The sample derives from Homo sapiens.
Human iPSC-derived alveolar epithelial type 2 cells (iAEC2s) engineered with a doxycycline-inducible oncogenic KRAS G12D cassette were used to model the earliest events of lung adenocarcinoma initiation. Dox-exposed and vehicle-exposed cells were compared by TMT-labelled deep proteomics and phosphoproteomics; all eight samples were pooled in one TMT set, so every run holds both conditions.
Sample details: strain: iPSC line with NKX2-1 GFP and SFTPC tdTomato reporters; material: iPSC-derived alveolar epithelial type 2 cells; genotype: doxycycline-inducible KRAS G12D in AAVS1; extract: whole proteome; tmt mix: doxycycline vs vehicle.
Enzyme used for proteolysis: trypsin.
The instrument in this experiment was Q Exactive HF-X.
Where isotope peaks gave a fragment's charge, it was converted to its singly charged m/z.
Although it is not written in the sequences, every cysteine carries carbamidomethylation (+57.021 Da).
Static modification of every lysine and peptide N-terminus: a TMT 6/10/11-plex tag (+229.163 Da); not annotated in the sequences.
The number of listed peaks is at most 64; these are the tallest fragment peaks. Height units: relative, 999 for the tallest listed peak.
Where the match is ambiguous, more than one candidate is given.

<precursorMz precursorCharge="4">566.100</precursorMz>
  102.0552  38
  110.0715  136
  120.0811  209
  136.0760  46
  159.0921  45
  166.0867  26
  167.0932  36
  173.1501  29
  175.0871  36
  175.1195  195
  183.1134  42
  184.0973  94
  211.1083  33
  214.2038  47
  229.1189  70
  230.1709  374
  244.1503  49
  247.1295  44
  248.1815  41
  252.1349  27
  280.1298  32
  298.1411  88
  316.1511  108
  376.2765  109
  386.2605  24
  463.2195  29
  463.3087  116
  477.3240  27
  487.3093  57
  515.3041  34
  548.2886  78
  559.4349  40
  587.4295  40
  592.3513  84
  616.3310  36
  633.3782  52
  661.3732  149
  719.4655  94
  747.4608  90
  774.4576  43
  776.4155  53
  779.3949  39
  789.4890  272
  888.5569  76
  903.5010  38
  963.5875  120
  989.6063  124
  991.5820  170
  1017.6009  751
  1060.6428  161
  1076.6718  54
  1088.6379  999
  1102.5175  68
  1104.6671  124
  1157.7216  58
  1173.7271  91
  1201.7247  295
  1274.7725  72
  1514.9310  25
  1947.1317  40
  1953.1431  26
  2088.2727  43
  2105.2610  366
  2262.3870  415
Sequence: KCPFIVALNKIDR, 0.99
Elemental formula: C95[13C]12H180N23[15N]3O24S | Monoisotopic mass: 2260.3698 Da | Intensity explained: 22% | Protein's organism: Homo sapiens | Residues whose order the peaks leave open: P3-F4, V6-A7, L8-D12
Peak annotations: [(175.1195, "y1"), (1157.7216, "y8"), (1514.9310, "y11"), (587.4295, "b1"), (747.4608, "b2"), (991.5820, "b4"), (1104.6671, "b5"), (1274.7725, "b7"), (559.4349, "a1"), (719.4655, "a2"), (963.5875, "a4"), (1076.6718, "a5"), (120.0811, "immonium F"), (230.1709, "whole tag")]